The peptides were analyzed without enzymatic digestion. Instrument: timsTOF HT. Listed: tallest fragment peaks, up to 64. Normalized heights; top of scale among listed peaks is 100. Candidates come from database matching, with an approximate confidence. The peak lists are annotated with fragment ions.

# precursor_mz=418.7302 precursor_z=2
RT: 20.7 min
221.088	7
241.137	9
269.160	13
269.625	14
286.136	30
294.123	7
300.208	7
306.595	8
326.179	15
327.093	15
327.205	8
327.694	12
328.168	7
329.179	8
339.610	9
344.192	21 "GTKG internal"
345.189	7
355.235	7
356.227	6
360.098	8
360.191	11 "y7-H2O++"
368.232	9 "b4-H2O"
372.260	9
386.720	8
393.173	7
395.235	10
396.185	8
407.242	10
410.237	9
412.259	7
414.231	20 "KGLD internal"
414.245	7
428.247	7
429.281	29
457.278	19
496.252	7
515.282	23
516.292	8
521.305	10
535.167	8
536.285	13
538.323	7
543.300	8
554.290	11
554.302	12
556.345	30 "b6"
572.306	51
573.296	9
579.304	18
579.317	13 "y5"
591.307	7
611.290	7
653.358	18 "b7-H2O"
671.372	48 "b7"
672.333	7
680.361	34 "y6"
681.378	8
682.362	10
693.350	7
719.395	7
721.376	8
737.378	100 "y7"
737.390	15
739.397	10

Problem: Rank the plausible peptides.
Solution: VGTKGLDF
Reliability: confident, 98%

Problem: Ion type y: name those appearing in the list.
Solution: y5, y6 and y7.